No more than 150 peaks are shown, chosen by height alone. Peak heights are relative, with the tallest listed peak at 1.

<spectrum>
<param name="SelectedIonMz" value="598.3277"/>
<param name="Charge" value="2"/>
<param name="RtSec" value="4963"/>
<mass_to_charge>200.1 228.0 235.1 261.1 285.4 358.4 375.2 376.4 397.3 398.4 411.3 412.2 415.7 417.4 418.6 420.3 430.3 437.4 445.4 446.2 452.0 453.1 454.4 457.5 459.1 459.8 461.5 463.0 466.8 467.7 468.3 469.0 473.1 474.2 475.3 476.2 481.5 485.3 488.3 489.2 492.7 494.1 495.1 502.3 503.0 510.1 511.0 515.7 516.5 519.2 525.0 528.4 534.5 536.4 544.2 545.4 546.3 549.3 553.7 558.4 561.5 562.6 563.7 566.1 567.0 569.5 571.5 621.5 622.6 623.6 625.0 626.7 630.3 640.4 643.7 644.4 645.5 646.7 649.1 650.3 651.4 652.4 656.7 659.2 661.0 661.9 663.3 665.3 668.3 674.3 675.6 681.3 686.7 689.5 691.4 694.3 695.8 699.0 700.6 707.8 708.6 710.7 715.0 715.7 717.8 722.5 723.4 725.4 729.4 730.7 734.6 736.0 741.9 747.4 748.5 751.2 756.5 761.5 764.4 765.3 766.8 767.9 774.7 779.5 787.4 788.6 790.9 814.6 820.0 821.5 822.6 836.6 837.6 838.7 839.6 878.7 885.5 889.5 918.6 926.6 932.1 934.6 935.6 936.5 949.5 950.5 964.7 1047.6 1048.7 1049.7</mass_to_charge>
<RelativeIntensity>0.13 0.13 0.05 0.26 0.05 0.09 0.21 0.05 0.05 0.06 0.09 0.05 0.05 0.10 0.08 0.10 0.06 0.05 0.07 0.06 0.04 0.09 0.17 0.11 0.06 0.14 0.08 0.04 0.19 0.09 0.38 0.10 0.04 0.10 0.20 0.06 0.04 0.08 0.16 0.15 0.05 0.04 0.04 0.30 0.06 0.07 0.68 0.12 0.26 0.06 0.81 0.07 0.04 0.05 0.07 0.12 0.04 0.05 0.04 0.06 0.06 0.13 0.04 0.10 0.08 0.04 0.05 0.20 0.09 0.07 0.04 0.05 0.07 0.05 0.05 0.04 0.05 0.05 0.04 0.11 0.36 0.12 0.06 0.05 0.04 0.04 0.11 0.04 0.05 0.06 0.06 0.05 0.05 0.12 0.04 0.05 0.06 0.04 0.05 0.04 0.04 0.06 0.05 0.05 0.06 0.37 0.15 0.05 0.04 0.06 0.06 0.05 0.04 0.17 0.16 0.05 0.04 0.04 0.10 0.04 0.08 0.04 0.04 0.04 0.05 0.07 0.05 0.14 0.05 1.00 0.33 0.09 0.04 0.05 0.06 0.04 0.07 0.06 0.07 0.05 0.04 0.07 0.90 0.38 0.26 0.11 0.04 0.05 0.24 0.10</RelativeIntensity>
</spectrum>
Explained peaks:
261.1	y(2) or b(2)
375.2	y(3)
376.4	y(3) isotope
411.3	b(7)^2
417.4	b(3)
468.3	y(8)^2 or b(8)^2
474.2	y(4)
488.3	b(4)
525.0	y(9)^2 or b(9)^2
545.4	y(5)
546.3	y(5) isotope
651.4	b(5)
652.4	b(5) isotope
691.4	y(6)-NH3
722.5	b(6)
723.4	b(6) isotope
761.5	y(7)-H2O
779.5	y(7)
821.5	b(7)
822.6	b(7) isotope
935.6	y(8)
936.5	y(8) isotope
1048.7	y(9) or b(9)
Possible peptides:
1) FLRAYAVNLE, 99%
Mods: none | Precursor mass error: +1.0 ppm | Bond coverage: 6 of 9 | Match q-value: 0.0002 | Source protein: Diphthine methyl ester synthase (dph5, O74898) | Measured neutral mass: 1194.641 Da | Stretches of unproven order: F1-L2, N8-E10

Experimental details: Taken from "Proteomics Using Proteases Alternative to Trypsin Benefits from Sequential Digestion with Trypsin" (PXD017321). Sample species: Schizosaccharomyces pombe OY26. The sample: strain: oy26; material: whole cell lysate; extract: in-gel digest with GluC. Proteins were subjected to digestion with Glu-C. MS instrument: LTQ Orbitrap Elite | fragmentation: CID. Expect fragment mass errors of up to 0.5 m/z.